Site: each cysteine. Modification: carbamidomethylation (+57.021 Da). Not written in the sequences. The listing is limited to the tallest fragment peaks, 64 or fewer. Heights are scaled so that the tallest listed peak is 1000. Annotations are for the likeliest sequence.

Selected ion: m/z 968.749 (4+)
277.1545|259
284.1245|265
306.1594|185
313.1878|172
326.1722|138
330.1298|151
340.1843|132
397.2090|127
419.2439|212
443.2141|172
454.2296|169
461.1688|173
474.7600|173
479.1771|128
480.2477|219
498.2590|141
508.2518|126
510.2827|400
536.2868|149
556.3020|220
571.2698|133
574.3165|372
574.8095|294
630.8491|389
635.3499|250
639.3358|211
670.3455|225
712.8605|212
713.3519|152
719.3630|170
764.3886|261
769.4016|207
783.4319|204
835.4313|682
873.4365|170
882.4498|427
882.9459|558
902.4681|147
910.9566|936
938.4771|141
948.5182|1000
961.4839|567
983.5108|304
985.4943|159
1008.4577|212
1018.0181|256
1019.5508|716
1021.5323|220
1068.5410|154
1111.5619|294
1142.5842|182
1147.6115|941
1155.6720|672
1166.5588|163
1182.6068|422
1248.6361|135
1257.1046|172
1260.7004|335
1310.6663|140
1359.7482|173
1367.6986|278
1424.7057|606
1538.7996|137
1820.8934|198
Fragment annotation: y2+ (306.1594), y3+ (419.2439), y4+ (556.3020), y5+ (670.3455), y6+ (783.4319), y8+ (983.5108), y9+ (1111.5619), y10+ (1182.6068), y11+ (1310.6663), y12+ (1367.6986), y13+ (1424.7057), y13++ (712.8605), y14++ (769.4016), y16++ (882.4498), y17+ (1820.8934), y17++ (910.9566), y18++ (961.4839), y19++ (1018.0181), y20++ (1068.5410), y23++ (1257.1046), b5+ (536.2868), b6+ (635.3499), b7+ (764.3886), b8+ (835.4313), b9+ (948.5182), b9++ (474.7600), b10+ (1019.5508), b10++ (510.2827), b11+ (1147.6115), b11++ (574.3165), b12+ (1260.7004), b12++ (630.8491), b13+ (1359.7482), y16-H2O++ (873.4365), internal GPE (284.1245), internal LAQ (313.1878), internal VDD (330.1298), internal PEL (340.1843), internal GPEL (397.2090), internal LVDD (443.2141), internal PELGG (454.2296), internal DDFT (479.1771), y16++ isotope (882.9459)
First choice: DLVAHVEALAQLVDDFTLTGPELGGQAQAELNHLMR
Confidence in the match: confident
Other candidates: none
Elemental formula: C169H271N47O55S
Monoisotopic mass: 3870.9574 Da
Intensity explained: 77%
Backbone bonds with an ion: 26 of 35
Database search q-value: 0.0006
Order not fixed by the main ion series: D1-H5, D14-F16, P21-E22, A29-E30, M35-R36

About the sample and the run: Proteins were proteolysed with trypsin. Precursors were fragmented using HCD; instrument: Q Exactive.